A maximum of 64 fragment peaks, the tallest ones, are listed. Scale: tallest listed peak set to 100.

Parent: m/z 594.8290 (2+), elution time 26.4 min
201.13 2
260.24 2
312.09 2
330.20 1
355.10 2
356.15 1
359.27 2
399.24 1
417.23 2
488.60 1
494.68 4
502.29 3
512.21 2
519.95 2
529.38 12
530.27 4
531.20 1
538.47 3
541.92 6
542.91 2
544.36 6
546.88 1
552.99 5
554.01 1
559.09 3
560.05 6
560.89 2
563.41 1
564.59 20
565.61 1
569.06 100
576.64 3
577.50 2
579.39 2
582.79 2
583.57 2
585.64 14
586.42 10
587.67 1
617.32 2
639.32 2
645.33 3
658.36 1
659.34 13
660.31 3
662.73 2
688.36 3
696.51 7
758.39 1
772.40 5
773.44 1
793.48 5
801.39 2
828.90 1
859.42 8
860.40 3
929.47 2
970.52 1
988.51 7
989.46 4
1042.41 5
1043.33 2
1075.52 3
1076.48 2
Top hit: ISESLDGQVLK (prob. 0.99)
Calculated mass: 1187.6398 Da
Error: +3.1 ppm
Intensity explained: 36%
Bonds covered: 9 of 10
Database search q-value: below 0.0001
Measured neutral mass: 1187.643 Da
Fragment assignments: y(2) = 260.24, y(3) = 359.27, b(4) = 417.23, y(9)++ = 494.68, a(5) = 502.29, b(5)-H2O = 512.21, y(10)-H2O++ = 529.38, b(5) = 530.27, b(5) iso1 = 531.20, y(10)++ = 538.47, y(5) = 544.36, parent-H2O++ = 585.64, a(6) = 617.32, b(6) = 645.33, y(6) = 659.34, y(6) iso1 = 660.31, y(7) = 772.40, y(7) iso1 = 773.44, y(8) = 859.42, y(8) iso1 = 860.40, b(9) = 929.47, y(9) = 988.51, y(9) iso1 = 989.46, b(10) = 1042.41, b(10) iso1 = 1043.33, y(10) = 1075.52, y(10) iso1 = 1076.48

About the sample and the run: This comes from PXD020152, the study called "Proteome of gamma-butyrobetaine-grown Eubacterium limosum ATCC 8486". Sample: Eubacterium limosum. Sample conditions: strain: ATCC 8486; genome: CP019962.1; material: cells; treatment: gamma-butyrobetaine as growth substrate; dose: 50 mM; medium: defined anaerobic low salt medium. The sample was digested using trypsin. The measurements were made on Orbitrap Fusion. Low-resolution MS/MS; allow 0.5 m/z on fragment masses.